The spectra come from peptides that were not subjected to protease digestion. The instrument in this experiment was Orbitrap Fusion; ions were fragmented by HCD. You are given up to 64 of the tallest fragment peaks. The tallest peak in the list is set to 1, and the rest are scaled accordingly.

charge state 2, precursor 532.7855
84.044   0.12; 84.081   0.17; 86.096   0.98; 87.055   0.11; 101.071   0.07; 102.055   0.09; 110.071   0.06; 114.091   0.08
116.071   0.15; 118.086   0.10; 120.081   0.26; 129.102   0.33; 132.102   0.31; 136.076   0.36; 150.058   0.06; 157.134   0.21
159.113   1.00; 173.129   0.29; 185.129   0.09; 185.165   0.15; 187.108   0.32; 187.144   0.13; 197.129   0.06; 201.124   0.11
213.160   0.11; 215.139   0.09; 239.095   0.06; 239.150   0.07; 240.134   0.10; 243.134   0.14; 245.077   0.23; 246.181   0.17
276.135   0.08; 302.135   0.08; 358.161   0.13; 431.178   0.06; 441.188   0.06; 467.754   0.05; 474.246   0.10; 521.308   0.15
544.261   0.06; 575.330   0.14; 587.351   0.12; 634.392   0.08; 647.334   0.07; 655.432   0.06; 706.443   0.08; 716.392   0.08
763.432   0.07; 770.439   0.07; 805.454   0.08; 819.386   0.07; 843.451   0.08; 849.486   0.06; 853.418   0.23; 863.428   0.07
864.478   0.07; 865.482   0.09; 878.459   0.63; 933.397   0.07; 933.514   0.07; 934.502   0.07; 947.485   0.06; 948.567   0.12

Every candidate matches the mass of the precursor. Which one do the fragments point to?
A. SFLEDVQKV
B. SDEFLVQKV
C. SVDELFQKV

Candidate C.

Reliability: 99%
Annotation: y(1) 118.086, y(2) 246.181, y(4) 521.308, y(5) 634.392, y(6) 763.432, y(7) 878.459, b(2) 187.108, b(3) 302.135, b(4) 431.178, b(5) 544.261, b(7) 819.386, b(8) 947.485, b(8)^2+ 474.246, a(2) 159.113, int EL-28 215.139, int EL 243.134, int DE 245.077, int FQ 276.135, int DEL 358.161, imm E-18 84.044, imm K-17 84.081, imm L/I 86.096, imm Q 101.071, imm E 102.055, imm F 120.081